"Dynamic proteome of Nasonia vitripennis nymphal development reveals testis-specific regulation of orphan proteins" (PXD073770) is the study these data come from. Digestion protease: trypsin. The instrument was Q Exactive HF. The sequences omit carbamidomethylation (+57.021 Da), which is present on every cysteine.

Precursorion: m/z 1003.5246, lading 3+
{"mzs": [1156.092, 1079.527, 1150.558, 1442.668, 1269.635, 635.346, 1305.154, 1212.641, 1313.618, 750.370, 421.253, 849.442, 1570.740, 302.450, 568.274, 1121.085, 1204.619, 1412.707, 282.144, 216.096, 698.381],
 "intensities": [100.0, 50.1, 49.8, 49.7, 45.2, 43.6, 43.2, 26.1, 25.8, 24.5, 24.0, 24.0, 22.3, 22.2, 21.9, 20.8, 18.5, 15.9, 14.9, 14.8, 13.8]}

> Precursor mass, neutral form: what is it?
In daltons, 3007.552, from (m/z − 1.00728) × 3.

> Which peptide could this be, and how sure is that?
- LASQANIAQVLSELKEYATEVDVDFVR, very strong

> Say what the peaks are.
216.096 = internal SQ; 421.253 = y_3; 568.274 = b_6-17; 635.346 = y_5; 698.381 = b_7; 750.370 = y_6; 849.442 = y_7; 1079.527 = y_9; 1121.085 = b_21-18^2; 1150.558 = y_10; 1156.092 = y_20^2; 1212.641 = y_21^2; 1269.635 = y_22^2; 1305.154 = y_23^2; 1313.618 = y_11; 1412.707 = y_25^2; 1442.668 = y_12; 1570.740 = y_13

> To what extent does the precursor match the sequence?
The error is +0.6 ppm relative to the theoretical m/z of 1003.5240.

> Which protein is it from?
AP complex subunit beta (A0A7M7IQT8), residues 355 to 381 (not unique: other genes encoding it, 1).